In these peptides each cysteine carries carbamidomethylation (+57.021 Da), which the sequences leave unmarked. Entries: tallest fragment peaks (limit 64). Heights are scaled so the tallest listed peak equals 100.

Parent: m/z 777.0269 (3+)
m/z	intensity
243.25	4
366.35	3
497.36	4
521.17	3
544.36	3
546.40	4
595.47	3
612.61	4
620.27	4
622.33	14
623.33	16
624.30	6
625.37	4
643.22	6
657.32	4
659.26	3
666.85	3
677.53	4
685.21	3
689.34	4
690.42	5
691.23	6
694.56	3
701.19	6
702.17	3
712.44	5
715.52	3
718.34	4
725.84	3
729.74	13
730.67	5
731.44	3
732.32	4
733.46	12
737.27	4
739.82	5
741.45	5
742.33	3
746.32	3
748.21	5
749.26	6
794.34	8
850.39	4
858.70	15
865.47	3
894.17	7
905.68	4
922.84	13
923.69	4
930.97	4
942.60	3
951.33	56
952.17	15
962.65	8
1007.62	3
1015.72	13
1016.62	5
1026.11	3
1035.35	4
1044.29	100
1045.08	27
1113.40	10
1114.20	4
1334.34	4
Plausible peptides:
  NQGEGGAEERPLEGPFDEQAAK (confident)
Mods: none; Elemental formula: C97H149N29O38; Theoretical neutral mass: 2328.0618 Da; Precursor mass error: -1.3 ppm; Precursor neutral mass: 2328.059 Da
Fragment annotation: 243.25 is b2 | 729.74 is y13++ | 733.46 is y21-NH3+++ or y21-H2O+++ | 858.70 is y15++ | 894.17 is y16++ | 922.84 is y17++ | 951.33 is y18++ | 962.65 is y9 | 1015.72 is y19++ | 1044.29 is y20++

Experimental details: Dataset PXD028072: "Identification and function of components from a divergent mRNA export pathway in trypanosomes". Organism: Trypanosoma cruzi Dm28c. Recorded for this sample: strain: Dm28c; genotype: wild type. The proteins had been digested by trypsin. The experiment used LTQ Orbitrap XL ETD as its mass spectrometer. MS2 resolution: low (0.5 m/z tolerance).